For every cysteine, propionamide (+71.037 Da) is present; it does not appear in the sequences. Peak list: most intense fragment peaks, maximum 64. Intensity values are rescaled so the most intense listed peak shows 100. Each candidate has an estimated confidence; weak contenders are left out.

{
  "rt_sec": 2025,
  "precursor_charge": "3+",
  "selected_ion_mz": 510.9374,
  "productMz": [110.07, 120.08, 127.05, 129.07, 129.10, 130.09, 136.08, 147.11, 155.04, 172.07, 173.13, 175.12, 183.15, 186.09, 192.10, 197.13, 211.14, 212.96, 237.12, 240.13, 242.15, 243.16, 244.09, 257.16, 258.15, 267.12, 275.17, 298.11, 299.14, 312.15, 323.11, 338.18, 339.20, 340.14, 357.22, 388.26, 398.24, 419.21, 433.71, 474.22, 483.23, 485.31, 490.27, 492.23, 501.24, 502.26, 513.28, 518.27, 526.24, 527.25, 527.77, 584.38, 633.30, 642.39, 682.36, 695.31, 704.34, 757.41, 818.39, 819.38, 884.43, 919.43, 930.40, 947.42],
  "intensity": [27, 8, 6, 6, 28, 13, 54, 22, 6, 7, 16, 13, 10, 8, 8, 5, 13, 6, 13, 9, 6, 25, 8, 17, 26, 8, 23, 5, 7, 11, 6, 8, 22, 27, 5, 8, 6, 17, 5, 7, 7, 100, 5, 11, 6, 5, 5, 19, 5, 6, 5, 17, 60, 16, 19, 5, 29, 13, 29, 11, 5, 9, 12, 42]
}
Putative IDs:
- RVM[Dioxidation]VDANEVPIQK, probability 85%
Mods: dioxidation on M3
Elemental formula: C64H111N19O22S
Monoisotopic mass: 1529.7872 Da
Cleavages seen: 10 of 12
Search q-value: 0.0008
Neutral mass: 1529.790 Da
Order taken from the database: R1-M3
Assigned peaks:
  129.10 y1-H2O
  130.09 y1-NH3
  147.11 y1
  183.15 int PI-CO
  186.09 int AN
  197.13 int VP
  211.14 int PI
  242.15 int IQ
  243.16 y4++
  244.09 int NE
  257.16 y2-H2O
  258.15 y2-NH3
  275.17 y2
  339.20 int PIQ
  357.22 y6++
  388.26 y3
  419.21 b3
  474.22 b8++
  485.31 y4
  501.24 b4-NH3
  518.27 b4
  584.38 y5
  633.30 b5
  704.34 b6
  818.39 b7
  930.40 b8-NH3
  947.42 b8

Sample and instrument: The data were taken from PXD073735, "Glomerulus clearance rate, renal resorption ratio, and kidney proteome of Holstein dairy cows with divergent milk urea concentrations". Sample organism: Bos taurus. The sample: strain: German Holstein; material: kidney cortex and medulla; medium: total mixed ration, 15% crude protein. The digesting enzyme was trypsin. The peptides were measured on Q Exactive HF.